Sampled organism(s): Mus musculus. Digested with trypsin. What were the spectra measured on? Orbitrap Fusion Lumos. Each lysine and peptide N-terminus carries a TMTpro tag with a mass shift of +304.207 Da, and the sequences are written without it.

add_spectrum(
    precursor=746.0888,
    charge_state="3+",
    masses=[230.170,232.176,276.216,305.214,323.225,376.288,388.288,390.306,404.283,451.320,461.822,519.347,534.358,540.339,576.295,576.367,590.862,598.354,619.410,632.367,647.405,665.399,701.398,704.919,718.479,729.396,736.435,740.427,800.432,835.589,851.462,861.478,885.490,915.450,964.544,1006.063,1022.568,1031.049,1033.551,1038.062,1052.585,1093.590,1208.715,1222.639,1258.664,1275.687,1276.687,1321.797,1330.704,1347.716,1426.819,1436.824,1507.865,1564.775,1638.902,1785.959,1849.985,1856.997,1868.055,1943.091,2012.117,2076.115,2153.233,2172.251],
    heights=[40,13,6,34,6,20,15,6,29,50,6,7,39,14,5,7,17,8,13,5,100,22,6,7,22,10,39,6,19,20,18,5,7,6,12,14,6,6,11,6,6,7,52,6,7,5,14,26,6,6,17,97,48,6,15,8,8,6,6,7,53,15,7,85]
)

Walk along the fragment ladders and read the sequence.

For the precursor at m/z 746.0888 in charge state 3+, the neutral mass is 2235.245 Da.

y ions in order from the C-terminus, measured from water plus a proton (19.018):
y1 451.320: +432.302 = K(+304.21)
y2 598.354: +147.034 = M(+15.99)
y3 729.396: +131.042 = M
y4 800.432: +71.036 = A
From the end of the y ladder to the whole peptide (MH+): 1435.82 = an unread stretch

b series, read from the N-terminus, beginning at a proton (1.007):
b1 404.283: +403.276 = V with the terminal +304.21
b 1208.715: +804.432 = an unread stretch
b 1321.797: +113.082 = L/I
b 1436.824: +115.027 = D
b 1507.865: +71.041 = A
b 1638.902: +131.037 = M
What is left from the last b ion to MH+ less water: 579.34 = a gap that fits K(+304.21) + M(+15.99) (order open)

What the steps support is V<gap 804.432>LDAMM[Oxidation]K; they leave the rest open. I and L are not distinguished.

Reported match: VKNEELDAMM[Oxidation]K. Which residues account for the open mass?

- K[TMTpro]NEE: calculated 804.430, observed 804.432
Total: 2235.242 Da calculated, 2235.245 Da from the precursor.

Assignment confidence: 98%
Identified fragments: cleaved tag = 305.214, a1 = 376.288, b1 = 404.283, y1 = 451.320, y2-CH4SO = 534.358, b4^2+ = 540.339, y2 = 598.354, y3-CH4SO = 665.399, y3 = 729.396, y4-CH4SO = 736.435, y4 = 800.432, y5-CH4SO = 851.462, y6-CH4SO = 964.544, y7-CH4SO = 1093.590, b5 = 1208.715, y8-CH4SO = 1222.639, b6 = 1321.797, b7 = 1436.824, b8 = 1507.865, b9 = 1638.902